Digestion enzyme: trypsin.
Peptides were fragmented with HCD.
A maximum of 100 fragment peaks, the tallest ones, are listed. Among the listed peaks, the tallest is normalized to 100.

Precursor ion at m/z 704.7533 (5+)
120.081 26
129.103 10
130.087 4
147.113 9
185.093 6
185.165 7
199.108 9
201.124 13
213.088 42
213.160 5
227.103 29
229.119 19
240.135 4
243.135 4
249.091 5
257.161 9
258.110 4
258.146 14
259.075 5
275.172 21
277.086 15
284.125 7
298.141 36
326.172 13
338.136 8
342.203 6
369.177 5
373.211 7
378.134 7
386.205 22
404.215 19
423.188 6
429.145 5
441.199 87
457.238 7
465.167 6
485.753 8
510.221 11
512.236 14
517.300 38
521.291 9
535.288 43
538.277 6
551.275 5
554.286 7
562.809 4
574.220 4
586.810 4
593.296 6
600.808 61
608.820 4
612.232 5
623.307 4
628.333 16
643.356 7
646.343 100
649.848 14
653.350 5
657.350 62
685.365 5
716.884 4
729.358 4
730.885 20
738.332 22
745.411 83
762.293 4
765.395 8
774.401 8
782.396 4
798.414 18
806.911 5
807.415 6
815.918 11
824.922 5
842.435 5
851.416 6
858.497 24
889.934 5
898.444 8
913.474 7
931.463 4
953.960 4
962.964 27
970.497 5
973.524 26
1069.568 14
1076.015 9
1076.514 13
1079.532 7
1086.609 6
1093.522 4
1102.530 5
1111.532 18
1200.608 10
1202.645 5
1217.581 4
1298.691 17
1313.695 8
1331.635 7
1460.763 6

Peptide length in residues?
The peptide is 31 residues long.

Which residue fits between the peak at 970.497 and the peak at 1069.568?
Difference 99.071, in line with valine (V) (residue mass 99.068).

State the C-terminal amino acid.
Lysine, i.e. K.

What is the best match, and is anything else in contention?
KAERDELAGVMIFSTM[+15.9949]EPEAPDLDLVEIEQK (very strong)

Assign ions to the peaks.
120.081: immonium F
129.103: y1-H2O+
130.087: y1-NH3+
147.113: y1+
185.093: int(PD-CO)
185.165: int(LV-CO)
199.108: int(EP-CO)
201.124: int(DL-CO)
213.088: int(PD)
213.160: int(LV)
227.103: int(EP)
229.119: int(DL)
243.135: int(EL)
249.091: int(TM[+15.9949])
257.161: y2-H2O+
258.110: int(EQ)
258.146: y2-NH3+
259.075: int(M[+15.9949]E-H2O)
275.172: y2+
277.086: int(M[+15.9949]E)
284.125: int(APD)
298.141: int(PEA)
326.172: int(PDL)
342.203: int(LDL)
373.211: y6++
378.134: int(TM[+15.9949]E)
386.205: y3-H2O+
404.215: y3+
441.199: int(PDLD)
457.238: b8++
465.167: int(STM[+15.9949]E)
485.753: b9++
510.221: int(PEAPD)
517.300: y4+
535.288: b10++
554.286: int(PDLDL)
600.808: b11++
623.307: int(PEAPDL)
628.333: y5-H2O+
646.343: y5+
649.848: y11++
653.350: int(PDLDLV)
657.350: b12++
685.365: y12++
729.358: b6+
730.885: b13++
745.411: y6+
765.395: b14-H2O++
774.401: b14++
798.414: y14++
815.918: b15-H2O++
824.922: b15++
842.435: b7+
858.497: y7+
889.934: b16-NH3++
898.444: b16++
913.474: b8+
953.960: b17-H2O++
962.964: b17++
970.497: b9+
973.524: y8+
1069.568: b10+
1076.015: b19++
1076.514: b19++ iso1
1086.609: y9+
1102.530: b20-H2O++
1111.532: b20++
1200.608: b11+
1217.581: b22++
1298.691: y11+
1313.695: b12+
1331.635: b24++
1460.763: b13+

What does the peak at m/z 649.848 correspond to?
The ion y11++ accounts for m/z 649.848: the last 11 residues (PDLDLVEIEQK), charge 2+.

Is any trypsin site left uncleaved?
Uncut after K1 and R4; total 2.